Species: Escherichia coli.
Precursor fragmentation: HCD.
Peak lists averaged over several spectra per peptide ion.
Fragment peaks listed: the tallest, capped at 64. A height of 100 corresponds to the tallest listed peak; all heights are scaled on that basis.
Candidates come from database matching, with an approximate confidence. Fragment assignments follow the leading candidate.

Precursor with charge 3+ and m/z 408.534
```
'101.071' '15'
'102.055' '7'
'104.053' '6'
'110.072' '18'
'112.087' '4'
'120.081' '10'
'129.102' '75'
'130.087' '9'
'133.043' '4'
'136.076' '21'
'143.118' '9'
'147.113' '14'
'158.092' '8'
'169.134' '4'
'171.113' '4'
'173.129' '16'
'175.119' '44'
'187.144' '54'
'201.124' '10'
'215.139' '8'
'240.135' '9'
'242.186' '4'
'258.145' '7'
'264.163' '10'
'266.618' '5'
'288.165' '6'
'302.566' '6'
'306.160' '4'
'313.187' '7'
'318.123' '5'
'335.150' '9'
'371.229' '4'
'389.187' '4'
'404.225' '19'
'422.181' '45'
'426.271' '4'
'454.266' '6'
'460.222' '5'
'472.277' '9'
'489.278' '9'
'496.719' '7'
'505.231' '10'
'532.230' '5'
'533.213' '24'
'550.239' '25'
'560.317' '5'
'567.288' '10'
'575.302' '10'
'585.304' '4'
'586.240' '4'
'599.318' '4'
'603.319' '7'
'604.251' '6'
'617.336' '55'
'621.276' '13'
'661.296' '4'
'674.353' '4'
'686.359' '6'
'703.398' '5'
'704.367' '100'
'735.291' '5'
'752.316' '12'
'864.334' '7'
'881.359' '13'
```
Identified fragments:
* 175.119 = y1
* 335.150 = y2
* 422.181 = y3
* 550.239 = y4
* 621.276 = y5
* 752.316 = y6
* 881.359 = y7
* 505.231 = y8++
* 215.139 = b2
* 472.277 = b4
* 603.319 = b5
* 674.353 = b6
* 158.092 = y1-NH3
* 318.123 = y2-NH3
* 532.230 = y4-H2O
* 533.213 = y4-NH3
* 266.618 = y4-H2O++
* 604.251 = y5-NH3
* 735.291 = y6-NH3
* 864.334 = y7-NH3
* 496.719 = y8-NH3++
* 454.266 = b4-H2O
* 585.304 = b5-H2O
* 187.144 = a2
* 371.229 = LKE internal
* 389.187 = KEM internal
* 460.222 = KEMA internal
* 101.071 = Q immonium
* 102.055 = E immonium
* 104.053 = M immonium
* 112.087 = R-NH3 immonium
* 133.043 = C(cam) immonium
Call: TLKEMAQSC(+57.02)R
Confidence in the match: 99%
Mods: carbamidomethylation on C9 | Bonds covered: 8 of 9 | Source protein: Glutamate--tRNA ligase (gltX, P04805) | Protein's organism: Escherichia coli | Residues the ladder does not order: T1-L2